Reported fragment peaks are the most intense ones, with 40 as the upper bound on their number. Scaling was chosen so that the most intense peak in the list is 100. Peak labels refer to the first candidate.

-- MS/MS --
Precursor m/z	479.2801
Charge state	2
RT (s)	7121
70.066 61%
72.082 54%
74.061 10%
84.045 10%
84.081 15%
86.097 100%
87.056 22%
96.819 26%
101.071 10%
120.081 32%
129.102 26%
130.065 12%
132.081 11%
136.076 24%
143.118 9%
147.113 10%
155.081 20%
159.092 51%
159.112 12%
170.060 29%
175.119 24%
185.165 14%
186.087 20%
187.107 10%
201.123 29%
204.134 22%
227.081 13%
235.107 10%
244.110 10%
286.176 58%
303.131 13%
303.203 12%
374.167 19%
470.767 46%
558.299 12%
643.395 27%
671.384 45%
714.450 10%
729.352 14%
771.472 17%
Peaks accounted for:
72.082  Imm-V
84.081  Imm-K-NH3
86.097  Imm-L/I
129.102  y1-H2O
147.113  y1
159.092  Imm-W
186.087  internal-GAG
187.107  y2-NH3
204.134  y2
244.110  b2
286.176  y3-NH3
303.203  y3
470.767  prec-NH3 2+
714.450  y8
771.472  y9
Putative peptide: WGAGAVLVGK [99%]
PTMs: none
Theoretical neutral mass: 956.5444 Da
Mass error: +1.4 ppm
Explained intensity: 47%
Bonds covered: 5 of 9
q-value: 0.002
Termini: one end was not made by the enzyme

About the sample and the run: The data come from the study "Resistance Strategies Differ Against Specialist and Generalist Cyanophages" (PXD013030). Conditions of this sample: organism: Synechococcus; treatment: uninfected. Digested with trypsin. Instrument = Q Exactive; fragmentation = HCD.